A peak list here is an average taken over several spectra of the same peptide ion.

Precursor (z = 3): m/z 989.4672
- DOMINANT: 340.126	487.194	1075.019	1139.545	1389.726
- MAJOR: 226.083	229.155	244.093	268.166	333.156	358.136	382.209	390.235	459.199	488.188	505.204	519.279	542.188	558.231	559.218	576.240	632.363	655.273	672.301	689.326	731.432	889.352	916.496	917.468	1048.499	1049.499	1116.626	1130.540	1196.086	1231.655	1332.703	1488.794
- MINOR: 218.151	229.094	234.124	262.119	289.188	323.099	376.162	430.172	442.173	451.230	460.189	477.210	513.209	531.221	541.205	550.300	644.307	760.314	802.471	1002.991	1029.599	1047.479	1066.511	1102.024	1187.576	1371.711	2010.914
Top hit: ENNFALPAVNC[Glutathione]VGTDSINAVLETAAK
Reliability: secure, 99%
Chemical formula: C124H200N34O46S2
Protein's organism: Escherichia coli
Assigned peaks:
m/z 218.151: y2
m/z 226.083: b2-18
m/z 229.094: internal-NN
m/z 234.124: internal-NF-28
m/z 244.093: b2
m/z 262.119: internal-NF
m/z 268.166: internal-PAV
m/z 289.188: y3
m/z 333.156: internal-NFA
m/z 340.126: b3-18
m/z 358.136: b3
m/z 376.162: internal-NNF
m/z 382.209: internal-PAVN
m/z 390.235: y4
m/z 477.210: a4
m/z 487.194: b4-18
m/z 505.204: b4
m/z 519.279: y5
m/z 550.300: y11-17(2+)
m/z 558.231: b5-18
m/z 559.218: b5-17
m/z 576.240: b5
m/z 632.363: y6
m/z 672.301: b6-17
m/z 689.326: b6
m/z 731.432: y7
m/z 802.471: y8
m/z 889.352: internal-PAVNC[Glutathione]V
m/z 1029.599: y10
m/z 1116.626: y11
m/z 1130.540: y20-18(2+)
m/z 1139.545: y20(2+)
m/z 1187.576: y21-17(2+)
m/z 1196.086: y21(2+)
m/z 1231.655: y12
m/z 1332.703: y13
m/z 1371.711: y14-18
m/z 1389.726: y14
m/z 1488.794: y15
m/z 2010.914: y17

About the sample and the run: The sample is from Escherichia coli. Fragment ions were generated by HCD.